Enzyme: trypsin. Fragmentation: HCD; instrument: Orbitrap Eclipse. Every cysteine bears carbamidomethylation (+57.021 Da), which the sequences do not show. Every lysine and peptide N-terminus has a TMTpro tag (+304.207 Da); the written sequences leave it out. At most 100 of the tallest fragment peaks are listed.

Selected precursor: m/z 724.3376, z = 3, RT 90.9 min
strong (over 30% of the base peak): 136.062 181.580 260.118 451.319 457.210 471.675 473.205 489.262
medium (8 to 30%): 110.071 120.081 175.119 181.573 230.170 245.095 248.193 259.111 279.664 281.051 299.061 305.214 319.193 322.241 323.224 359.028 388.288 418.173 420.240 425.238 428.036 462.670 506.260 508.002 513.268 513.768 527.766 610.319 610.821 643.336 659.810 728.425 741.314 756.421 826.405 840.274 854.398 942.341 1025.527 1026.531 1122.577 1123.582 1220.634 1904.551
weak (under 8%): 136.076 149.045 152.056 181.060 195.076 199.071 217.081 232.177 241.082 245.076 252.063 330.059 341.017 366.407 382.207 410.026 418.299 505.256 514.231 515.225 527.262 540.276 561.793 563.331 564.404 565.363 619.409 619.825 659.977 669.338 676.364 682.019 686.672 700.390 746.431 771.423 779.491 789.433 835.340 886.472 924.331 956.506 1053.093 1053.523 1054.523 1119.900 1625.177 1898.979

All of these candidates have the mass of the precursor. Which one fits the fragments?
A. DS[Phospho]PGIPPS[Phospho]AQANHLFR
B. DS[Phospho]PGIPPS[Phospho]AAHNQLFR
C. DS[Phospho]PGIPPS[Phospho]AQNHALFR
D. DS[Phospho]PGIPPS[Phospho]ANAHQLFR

DS[Phospho]PGIPPS[Phospho]ANAHQLFR, listed as D. Matches (b and y ions) = 5 for A, 6 for B, 5 for C and 8 for D.

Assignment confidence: 0.99
Fragment assignments: 489.262 -> b2-H3PO4; 110.071 -> Imm-H; 305.214 -> whole tag; 741.314 -> b4; 175.119 -> y1; 826.405 -> a5; 643.336 -> b4-H3PO4; 610.319 -> y11-H3PO4^2+; 1026.531 -> y9-H3PO4 isotope; 854.398 -> b5; 420.240 -> b1; 1025.527 -> y9-H3PO4; 756.421 -> b5-H3PO4; 513.268 -> y9-H3PO4^2+; 120.081 -> Imm-F; 1122.577 -> y10-H3PO4; 561.793 -> y10-H3PO4^2+; 563.331 -> y4; 771.423 -> y6; 956.506 -> y8; 700.390 -> y5